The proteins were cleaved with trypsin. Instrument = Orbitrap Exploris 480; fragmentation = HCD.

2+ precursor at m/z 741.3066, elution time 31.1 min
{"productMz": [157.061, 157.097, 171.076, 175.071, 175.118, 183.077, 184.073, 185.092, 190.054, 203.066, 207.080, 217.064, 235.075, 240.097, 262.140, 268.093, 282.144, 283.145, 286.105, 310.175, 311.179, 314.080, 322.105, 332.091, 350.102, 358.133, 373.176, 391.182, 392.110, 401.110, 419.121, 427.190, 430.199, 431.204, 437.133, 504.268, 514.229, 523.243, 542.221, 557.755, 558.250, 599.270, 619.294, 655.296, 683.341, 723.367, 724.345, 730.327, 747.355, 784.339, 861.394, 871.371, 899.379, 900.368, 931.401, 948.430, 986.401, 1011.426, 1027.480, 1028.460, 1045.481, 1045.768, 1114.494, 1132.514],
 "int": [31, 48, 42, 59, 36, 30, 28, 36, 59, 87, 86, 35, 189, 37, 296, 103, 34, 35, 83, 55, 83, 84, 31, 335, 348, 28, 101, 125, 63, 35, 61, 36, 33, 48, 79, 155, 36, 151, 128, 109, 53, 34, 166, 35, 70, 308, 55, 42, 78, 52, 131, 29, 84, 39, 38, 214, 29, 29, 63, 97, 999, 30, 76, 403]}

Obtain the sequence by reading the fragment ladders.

With a charge of 2+, the precursor at m/z 741.3066 amounts to 1480.599 Da as a neutral molecule.

Reading the y ions from the C-terminus, with water plus a proton (19.018) as the start:
y2 262.140: +243.122 = a mass that would fit D + K, or R + S
y3 391.182: +129.042 = E
y4 504.268: +113.086 = L/I
y5 619.294: +115.026 = D
y6 747.355: +128.061 = Q
y7 861.394: +114.039 = N
y8 948.430: +87.036 = S
y9 1045.481: +97.051 = P
y10 1132.514: +87.033 = S
What remains between the final y ion and the whole peptide (MH+)? 349.09 = a stretch that the mass alone does not identify

b ions in order from the N-terminus, measured from a proton (1.007):
b2 203.066: +202.059 = a mass that would fit A + M, or D + S
b3 350.102: +147.036 = M(+15.99)
b4 437.133: +87.031 = S

Together the steps give [202.059 Da]M(+15.99)SPSNQDLE[243.122 Da], with each open stretch written as its mass. Any L could be I.

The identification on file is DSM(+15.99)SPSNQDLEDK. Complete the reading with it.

DS weighs 202.059, for the gap of 202.059.
DK weighs 243.122, for the gap of 243.122.
Its calculated mass is 1480.599 Da, and the precursor gives 1480.599.

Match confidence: secure
Identified fragments: 157.097 (internal SP-CO) | 175.071 (a2) | 185.092 (internal SP) | 203.066 (b2) | 207.080 (internal SM(+15.99)-CO) | 217.064 (internal SM(+15.99)-H2O) | 235.075 (internal SM(+15.99)) | 262.140 (y2) | 286.105 (b3-CH4SO) | 322.105 (a3) | 332.091 (b3-H2O) | 350.102 (b3) | 358.133 (internal NQD) | 373.176 (y3-H2O) | 391.182 (y3) | 419.121 (b4-H2O) | 431.204 (y7++) | 437.133 (b4) | 504.268 (y4) | 523.243 (y9++) | 542.221 (internal PSNQD) | 557.755 (y10-H2O++) | 558.250 (y10-NH3++) | 619.294 (y5) | 730.327 (y6-NH3) | 747.355 (y6) | 861.394 (y7) | 931.401 (y8-NH3) | 948.430 (y8) | 1028.460 (y9-NH3) | 1045.481 (y9) | 1114.494 (y10-H2O) | 1132.514 (y10)